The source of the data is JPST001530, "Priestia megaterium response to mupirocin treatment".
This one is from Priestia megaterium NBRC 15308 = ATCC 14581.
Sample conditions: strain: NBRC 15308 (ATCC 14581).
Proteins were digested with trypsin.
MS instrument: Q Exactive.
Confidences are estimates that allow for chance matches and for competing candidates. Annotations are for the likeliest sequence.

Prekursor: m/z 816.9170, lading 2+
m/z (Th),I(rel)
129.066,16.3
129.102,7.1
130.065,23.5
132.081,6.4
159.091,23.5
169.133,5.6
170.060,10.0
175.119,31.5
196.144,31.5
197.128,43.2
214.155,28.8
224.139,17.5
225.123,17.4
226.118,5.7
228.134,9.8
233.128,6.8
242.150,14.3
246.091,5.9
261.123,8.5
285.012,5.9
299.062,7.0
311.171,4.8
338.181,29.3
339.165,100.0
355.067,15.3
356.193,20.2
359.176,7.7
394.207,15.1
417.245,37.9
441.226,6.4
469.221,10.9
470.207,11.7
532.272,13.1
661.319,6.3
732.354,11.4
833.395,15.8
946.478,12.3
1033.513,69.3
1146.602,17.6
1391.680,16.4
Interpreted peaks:
y1: 175.119
a2: 214.155
b2-H2O: 224.139
b2-NH3: 225.123
internal-IN: 228.134
b2: 242.150
internal-NM: 246.091
b3-H2O: 338.181
b3-NH3: 339.165
b3: 356.193
internal-INM: 359.176
y3: 417.245
b4-H2O: 469.221
b4-NH3: 470.207
y4: 532.272
y5: 661.319
y6: 732.354
y7: 833.395
y8: 946.478
y9: 1033.513
y10: 1146.602
y12: 1391.680
Top candidate: QINMISLTAEDLER
How sure: high
Other contenders: n/a
Modifications: none; Calculated mass: 1631.8189 Da; Precursor error: +0.4 ppm; Backbone bonds with an ion: 11 of 13; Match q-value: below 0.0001; Source protein: Methyl-accepting chemotaxis (MCP) signaling domain protein (BG04_807, A0A0B6AR98); Residues: 33-46; Species: Priestia megaterium; Neutral mass: 1631.819 Da